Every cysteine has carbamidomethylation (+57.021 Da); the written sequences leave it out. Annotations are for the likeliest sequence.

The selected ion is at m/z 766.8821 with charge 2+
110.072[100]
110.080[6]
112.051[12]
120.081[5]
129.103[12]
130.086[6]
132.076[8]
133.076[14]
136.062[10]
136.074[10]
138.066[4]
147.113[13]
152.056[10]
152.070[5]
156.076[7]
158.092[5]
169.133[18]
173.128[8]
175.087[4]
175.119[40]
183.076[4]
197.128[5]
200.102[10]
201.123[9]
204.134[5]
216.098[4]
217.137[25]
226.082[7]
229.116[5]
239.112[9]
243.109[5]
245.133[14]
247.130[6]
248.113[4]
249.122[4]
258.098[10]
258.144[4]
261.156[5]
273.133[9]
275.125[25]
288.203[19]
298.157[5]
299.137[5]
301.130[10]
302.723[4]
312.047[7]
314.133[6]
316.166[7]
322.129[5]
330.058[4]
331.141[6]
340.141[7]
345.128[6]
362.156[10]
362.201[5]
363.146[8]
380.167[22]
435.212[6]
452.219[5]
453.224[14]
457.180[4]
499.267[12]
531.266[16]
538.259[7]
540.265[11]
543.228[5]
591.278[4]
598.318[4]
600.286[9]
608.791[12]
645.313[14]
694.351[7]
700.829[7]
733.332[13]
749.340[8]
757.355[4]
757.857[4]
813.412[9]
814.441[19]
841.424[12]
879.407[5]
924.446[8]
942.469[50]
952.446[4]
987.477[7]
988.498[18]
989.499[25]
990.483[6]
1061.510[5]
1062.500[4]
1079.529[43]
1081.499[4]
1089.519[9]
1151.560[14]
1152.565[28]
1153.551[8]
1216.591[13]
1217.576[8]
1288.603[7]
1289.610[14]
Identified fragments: 147.113 [y1 +K] | 261.156 [y2 +N] | 362.201 [y3 +T] | 499.267 [y4 +H] | 598.318 [y5 +V] | 813.412 [y8 +SGA] | 942.469 [y9 +E] | 1089.519 [y10 +F] | 1217.576 [y11 +Q] | 1288.603 [y12 +A] | 245.133 [b2 +IM] | 316.166 [b3 +A] | 129.103 [y1-18] | 130.086 [y1-17] | 924.446 [y9-18] | 600.286 [y11-18^2] | 298.157 [b3-18] | 1153.551 [b11-18] | 217.137 [a2] | 757.857 [parent-18^2] | 216.098 [int(SGA)] | 331.141 [int(MAQ)] | 110.072 [immonium H] | 120.081 [immonium F]
Candidate peptides: {"IMAQFESGAVHTNK": "99%"}
Molecular formula: C66H105N19O21S; Mass error: +2.8 ppm; Matched intensity: 31%; Bonds covered: 10 of 13; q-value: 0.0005; Measured neutral mass: 1531.750 Da; Residues the ladder does not order: I1-M2, S7-A9

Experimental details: The study's record names Caenorhabditis elegans and Homo sapiens. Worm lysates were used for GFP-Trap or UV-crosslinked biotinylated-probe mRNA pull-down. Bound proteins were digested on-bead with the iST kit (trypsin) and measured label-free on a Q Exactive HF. The protease used was trypsin. Mass spectrometer Q Exactive HF, fragmentation HCD.